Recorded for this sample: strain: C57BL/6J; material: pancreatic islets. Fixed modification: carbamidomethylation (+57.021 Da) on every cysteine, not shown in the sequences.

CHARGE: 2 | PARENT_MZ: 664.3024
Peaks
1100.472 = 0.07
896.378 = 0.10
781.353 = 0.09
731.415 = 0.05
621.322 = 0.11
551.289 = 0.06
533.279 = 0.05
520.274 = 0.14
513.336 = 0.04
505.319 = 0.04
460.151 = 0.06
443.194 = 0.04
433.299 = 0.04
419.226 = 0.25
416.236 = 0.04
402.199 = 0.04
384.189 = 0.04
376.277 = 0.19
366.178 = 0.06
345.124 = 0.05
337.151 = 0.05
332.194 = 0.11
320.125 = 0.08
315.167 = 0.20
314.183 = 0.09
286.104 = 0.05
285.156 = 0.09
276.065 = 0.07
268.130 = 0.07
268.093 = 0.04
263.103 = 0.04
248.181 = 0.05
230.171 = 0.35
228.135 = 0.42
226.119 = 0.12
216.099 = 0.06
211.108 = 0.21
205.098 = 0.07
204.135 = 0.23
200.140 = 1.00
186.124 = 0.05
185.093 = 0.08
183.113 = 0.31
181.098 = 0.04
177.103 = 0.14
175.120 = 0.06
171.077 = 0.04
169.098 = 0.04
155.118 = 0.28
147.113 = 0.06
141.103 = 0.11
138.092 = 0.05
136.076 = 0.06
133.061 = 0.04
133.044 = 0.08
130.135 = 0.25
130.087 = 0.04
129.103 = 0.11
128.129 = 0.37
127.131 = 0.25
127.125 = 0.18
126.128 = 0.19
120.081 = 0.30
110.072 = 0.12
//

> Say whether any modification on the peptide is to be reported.
Yes, record deamidation on N5.

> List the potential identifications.
NLGFN[Deamidated]CTTSQGK
Chance of being right: 99%

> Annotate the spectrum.
- 120.08: imm(F)
- 129.10: y1-18
- 130.09: y1-17
- 133.04: imm(C(cam))
- 147.11: y1
- 177.10: internal-GF-28
- 186.12: y2-18
- 200.14: a2
- 204.14: y2
- 205.10: internal-GF
- 211.11: b2-17
- 216.10: internal-SQ
- 228.14: b2
- 263.10: internal-FN[Deamidated]
- 268.13: b3-17
- 276.07: internal-N[Deamidated]C
- 285.16: b3
- 314.18: y3-18
- 315.17: y3-17
- 320.13: internal-GFN[Deamidated]
- 332.19: y3
- 402.20: y4-17
- 419.23: y4
- 520.27: y5
- 621.32: y6
- 781.35: y7
- 896.38: y8
- 1100.47: y10

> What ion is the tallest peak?
It is a2 at m/z 200.140: the first 2 residues (NL), charge 1+, minus CO.

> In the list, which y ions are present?
y1, y2, y3, y4, y5, y6, y7, y8 and y10.